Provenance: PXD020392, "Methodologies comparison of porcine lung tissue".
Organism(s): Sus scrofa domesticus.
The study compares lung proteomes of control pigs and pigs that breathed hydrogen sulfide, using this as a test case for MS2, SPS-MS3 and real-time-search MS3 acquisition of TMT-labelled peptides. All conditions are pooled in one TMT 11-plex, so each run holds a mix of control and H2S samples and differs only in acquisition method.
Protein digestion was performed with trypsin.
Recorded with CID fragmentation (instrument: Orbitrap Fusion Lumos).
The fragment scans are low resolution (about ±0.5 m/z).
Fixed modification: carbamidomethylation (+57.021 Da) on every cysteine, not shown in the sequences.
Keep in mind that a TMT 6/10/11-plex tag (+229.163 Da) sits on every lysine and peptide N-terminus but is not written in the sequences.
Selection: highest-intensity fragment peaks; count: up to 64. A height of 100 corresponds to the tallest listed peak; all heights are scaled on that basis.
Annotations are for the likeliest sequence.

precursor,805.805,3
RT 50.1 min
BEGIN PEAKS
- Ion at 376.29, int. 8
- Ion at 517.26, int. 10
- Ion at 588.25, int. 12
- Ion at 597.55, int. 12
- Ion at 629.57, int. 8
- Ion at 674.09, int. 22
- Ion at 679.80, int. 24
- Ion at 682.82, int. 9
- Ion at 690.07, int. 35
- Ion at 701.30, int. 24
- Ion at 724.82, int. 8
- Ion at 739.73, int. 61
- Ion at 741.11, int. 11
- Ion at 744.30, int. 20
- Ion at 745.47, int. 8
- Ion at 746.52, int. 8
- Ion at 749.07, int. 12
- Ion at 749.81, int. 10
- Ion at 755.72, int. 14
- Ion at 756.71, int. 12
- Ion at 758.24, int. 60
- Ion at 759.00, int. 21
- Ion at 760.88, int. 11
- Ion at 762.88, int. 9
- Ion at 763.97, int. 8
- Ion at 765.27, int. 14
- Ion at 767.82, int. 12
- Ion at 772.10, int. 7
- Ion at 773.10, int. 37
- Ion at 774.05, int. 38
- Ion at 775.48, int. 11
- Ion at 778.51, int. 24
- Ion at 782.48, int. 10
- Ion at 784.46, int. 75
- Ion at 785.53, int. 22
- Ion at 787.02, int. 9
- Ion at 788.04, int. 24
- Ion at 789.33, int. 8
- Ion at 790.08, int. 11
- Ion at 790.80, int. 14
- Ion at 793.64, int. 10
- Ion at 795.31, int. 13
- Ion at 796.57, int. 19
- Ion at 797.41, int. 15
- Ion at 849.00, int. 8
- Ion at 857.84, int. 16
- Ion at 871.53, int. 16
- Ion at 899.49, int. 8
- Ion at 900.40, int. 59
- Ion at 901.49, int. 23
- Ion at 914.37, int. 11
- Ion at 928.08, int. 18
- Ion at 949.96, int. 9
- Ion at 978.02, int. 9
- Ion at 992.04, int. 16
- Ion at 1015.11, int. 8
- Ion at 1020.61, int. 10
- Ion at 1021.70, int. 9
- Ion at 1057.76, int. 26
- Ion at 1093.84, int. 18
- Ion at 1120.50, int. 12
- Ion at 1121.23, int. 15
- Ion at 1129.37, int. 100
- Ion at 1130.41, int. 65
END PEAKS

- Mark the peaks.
  y1 = 376.29, y6 = 900.40, y8(2+) = 679.80, y9(2+) = 744.30, y11(2+) = 857.84, y12(2+) = 914.37, y13(2+) = 949.96, b3 = 517.26, b4 = 588.25, b5 = 701.30, b10(2+) = 758.24, b12(2+) = 871.53, b13(2+) = 928.08, b14(2+) = 992.04, b15(2+) = 1020.61, y6 iso1 = 901.49

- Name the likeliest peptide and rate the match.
  ASEALVQETKPELQGK, 0.99

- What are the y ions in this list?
  y1, y6, y8, y9, y11, y12 and y13.